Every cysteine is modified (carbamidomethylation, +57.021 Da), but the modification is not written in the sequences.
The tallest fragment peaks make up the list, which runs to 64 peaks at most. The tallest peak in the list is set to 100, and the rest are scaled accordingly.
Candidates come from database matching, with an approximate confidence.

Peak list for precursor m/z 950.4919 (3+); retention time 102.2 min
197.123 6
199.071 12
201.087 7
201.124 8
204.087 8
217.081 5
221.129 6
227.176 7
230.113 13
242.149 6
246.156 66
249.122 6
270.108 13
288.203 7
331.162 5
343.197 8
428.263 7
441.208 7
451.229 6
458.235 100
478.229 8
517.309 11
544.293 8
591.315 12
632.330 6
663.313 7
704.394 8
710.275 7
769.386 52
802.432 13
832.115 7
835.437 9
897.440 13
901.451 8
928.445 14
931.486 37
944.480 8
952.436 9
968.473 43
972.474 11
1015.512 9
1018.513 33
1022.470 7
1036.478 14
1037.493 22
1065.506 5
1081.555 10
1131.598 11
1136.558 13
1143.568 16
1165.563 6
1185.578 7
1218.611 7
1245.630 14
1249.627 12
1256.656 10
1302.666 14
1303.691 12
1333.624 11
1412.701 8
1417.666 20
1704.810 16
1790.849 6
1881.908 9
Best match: FTTQLIINKPTSGDNHIAQPVDPDAR with an M+1 precursor
Confidence in the match: 60%
Lower-ranked matches: FTTQLIINKPTSGDN[Deamidated]HIAQPVDPDAR, 25%
Either deamidation, or the instrument picked a heavier isotope.
Source protein: TGc domain-containing protein (A0A5K4F232); Precursor neutral mass: 2848.454 Da (M+1 peak)
Peak identities (top candidate):
246.156 → y2
458.235 → y4
769.386 → y7
897.440 → y8
968.473 → y9
1081.555 → y10
1218.611 → y11
249.122 → b2
478.229 → b4
591.315 → b5
704.394 → b6
441.208 → y4-NH3
221.129 → a2
944.480 → p-NH3+++
331.162 → TTQ internal
343.197 → TQL internal

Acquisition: Sample origin: Schistosoma mansoni. The sample: material: male posterior third (back end); time: adult, 45 days after mouse infection; sex: male. For digestion, trypsin was used.